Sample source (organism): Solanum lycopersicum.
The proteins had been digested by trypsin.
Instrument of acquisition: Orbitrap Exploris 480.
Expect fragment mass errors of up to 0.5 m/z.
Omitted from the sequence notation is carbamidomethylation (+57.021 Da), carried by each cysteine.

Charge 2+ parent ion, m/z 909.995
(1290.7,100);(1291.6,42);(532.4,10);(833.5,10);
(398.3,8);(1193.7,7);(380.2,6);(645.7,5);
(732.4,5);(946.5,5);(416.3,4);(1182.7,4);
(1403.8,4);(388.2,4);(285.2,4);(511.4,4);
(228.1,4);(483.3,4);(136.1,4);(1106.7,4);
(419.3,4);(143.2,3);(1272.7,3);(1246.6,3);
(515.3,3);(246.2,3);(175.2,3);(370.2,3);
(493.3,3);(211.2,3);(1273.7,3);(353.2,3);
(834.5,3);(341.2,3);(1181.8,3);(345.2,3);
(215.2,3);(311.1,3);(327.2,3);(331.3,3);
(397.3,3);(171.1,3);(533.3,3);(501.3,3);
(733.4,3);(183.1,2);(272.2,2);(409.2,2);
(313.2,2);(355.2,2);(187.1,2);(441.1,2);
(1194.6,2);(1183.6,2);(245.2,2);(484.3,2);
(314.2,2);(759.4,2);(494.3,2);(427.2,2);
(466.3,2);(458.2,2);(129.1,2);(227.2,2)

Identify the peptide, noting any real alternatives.
GITGSIPSCITSLPFLR
Confidence in the match: very high

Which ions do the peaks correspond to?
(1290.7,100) y11;(1291.6,42) y11 M+1;(532.4,10) y4;(833.5,10) y7;
(398.3,8) b5-H2O;(1193.7,7) y10;(380.2,6) none;(645.7,5) none;
(732.4,5) y6;(946.5,5) y8;(416.3,4) b5;(1182.7,4) none;
(1403.8,4) y12;(388.2,4) a5;(285.2,4) none;(511.4,4) b6-H2O;
(228.1,4) none;(483.3,4) none;(136.1,4) none;(1106.7,4) y9;
(419.3,4) none;(143.2,3) a2;(1272.7,3) y11-H2O;(1246.6,3) none;
(515.3,3) y4-NH3;(246.2,3) none;(175.2,3) y1;(370.2,3) none;
(493.3,3) none;(211.2,3) none;(1273.7,3) none;(353.2,3) none;
(834.5,3) y7 M+1;(341.2,3) none;(1181.8,3) none;(345.2,3) none;
(215.2,3) none;(311.1,3) none;(327.2,3) none;(331.3,3) none;
(397.3,3) none;(171.1,3) b2;(533.3,3) y4 M+1;(501.3,3) a6;
(733.4,3) y6 M+1;(183.1,2) none;(272.2,2) b3;(409.2,2) none;
(313.2,2) none;(355.2,2) none;(187.1,2) none;(441.1,2) none;
(1194.6,2) y10 M+1;(1183.6,2) none;(245.2,2) none;(484.3,2) none;
(314.2,2) none;(759.4,2) none;(494.3,2) none;(427.2,2) none;
(466.3,2) none;(458.2,2) none;(129.1,2) none;(227.2,2) none

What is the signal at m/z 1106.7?
m/z 1106.7 is labelled y9, which refers to the last 9 residues (CITSLPFLR), charge 1+.

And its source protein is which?
Leucine-rich repeat-containing N-terminal plant-type domain-containing protein (A0A3Q7JMX3), residues 115 to 131.

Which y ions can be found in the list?
y1, y4, y6, y7, y8, y9, y10, y11 and y12.

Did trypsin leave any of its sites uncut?
The peptide contains none.